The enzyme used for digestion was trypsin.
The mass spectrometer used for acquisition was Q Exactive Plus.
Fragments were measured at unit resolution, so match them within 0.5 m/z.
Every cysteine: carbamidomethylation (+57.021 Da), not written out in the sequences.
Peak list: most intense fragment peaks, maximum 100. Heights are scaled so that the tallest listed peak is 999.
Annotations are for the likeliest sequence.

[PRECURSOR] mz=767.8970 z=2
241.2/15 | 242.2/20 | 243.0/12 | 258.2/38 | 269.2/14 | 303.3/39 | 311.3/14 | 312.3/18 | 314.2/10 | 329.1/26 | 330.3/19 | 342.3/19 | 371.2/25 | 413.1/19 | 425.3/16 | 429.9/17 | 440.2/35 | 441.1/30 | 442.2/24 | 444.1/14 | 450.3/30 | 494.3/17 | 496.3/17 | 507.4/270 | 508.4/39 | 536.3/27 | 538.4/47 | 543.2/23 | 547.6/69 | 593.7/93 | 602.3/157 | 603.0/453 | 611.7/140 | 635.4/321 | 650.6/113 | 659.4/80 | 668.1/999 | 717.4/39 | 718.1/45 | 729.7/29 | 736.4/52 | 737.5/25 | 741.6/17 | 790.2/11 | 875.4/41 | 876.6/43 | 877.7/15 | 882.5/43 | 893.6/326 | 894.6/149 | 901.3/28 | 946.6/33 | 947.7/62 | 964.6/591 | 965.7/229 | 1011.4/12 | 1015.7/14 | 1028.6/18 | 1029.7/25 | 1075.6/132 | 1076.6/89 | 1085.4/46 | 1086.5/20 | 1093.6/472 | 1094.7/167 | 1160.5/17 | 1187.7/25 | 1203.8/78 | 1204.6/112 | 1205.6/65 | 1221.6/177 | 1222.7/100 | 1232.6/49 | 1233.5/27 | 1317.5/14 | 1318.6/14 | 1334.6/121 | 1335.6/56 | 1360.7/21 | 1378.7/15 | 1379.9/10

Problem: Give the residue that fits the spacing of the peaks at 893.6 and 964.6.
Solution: Here the gap is 71.0, a match for alanine (A) with its residue mass of 71.0.

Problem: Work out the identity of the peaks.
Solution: 303.3 [y2] | 450.3 [y3] | 507.4 [y4] | 635.4 [y5] | 893.6 [y7] | 964.6 [y8] | 1093.6 [y9] | 1221.6 [y10] | 611.7 [y10 2+] | 1334.6 [y11] | 668.1 [y11 2+] | 717.4 [y12 2+] | 1028.6 [b9] | 1085.4 [b10] | 1232.6 [b11] | 1360.7 [b12] | 875.4 [y7-H2O] | 946.6 [y8-H2O] | 1075.6 [y9-H2O] | 602.3 [y10-H2O 2+] | 425.3 [b4-NH3] | 882.5 [b8-H2O] | 1204.6 [y10-NH3 or a11] | 508.4 [y4 isotope] | 894.6 [y7 isotope] | 965.7 [y8 isotope] | 1076.6 [y9-H2O isotope] | 1086.5 [b10 isotope] | 1094.7 [y9 isotope] | 1222.7 [y10 isotope] | 1233.5 [b11 isotope] | 1335.6 [y11 isotope]

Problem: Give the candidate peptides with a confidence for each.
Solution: TVIQEAEEQGFKR (prob. 99%)

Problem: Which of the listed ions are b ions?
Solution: b9, b10, b11 and b12.

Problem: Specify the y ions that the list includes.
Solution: y2, y3, y4, y5, y7, y8, y9, y10, y11 and y12.

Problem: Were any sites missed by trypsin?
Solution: Yes; the enzyme missed 1, after K12.

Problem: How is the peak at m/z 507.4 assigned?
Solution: m/z 507.4 is identified as y4, representing the last 4 residues (GFKR), charge 1+.